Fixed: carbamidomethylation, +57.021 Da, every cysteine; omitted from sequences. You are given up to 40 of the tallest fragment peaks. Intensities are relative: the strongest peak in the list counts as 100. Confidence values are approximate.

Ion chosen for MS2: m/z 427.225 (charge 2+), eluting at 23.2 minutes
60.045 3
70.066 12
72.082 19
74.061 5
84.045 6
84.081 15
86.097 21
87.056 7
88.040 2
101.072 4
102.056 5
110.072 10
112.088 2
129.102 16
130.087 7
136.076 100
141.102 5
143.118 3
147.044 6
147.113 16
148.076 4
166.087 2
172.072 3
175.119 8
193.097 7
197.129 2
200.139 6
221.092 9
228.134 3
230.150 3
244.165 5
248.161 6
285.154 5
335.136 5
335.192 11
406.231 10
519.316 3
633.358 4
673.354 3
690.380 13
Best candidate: YGNIASTK
Conf.: 0.99
Chemical formula: C37H60N10O13 | Explained intensity: 75% | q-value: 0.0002 | Protein: RRM domain-containing protein (sup-26, D5MCR3) | Protein positions: 171-178 | Protein's organism: Caenorhabditis elegans | Residues whose order the peaks leave open: none
Assigned peaks:
60.045 imm(S)
74.061 imm(T)
84.081 imm(K-NH3)
86.097 imm(L/I)
87.056 imm(N)
129.102 y1-H2O
130.087 y1-NH3
136.076 imm(Y)
147.113 y1
172.072 int. GN
193.097 a2
200.139 int. NI-CO
221.092 b2
228.134 int. NI
230.150 y2-H2O
248.161 y2
285.154 int. GNI
335.136 b3
335.192 y3
406.231 y4
519.316 y5
633.358 y6
673.354 y7-NH3
690.380 y7

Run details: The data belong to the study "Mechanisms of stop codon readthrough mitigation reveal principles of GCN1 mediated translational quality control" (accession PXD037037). Species listed for the study: Caenorhabditis elegans and Homo sapiens. Proteins were proteolysed with trypsin. Precursors were fragmented using HCD; instrument: Q Exactive HF.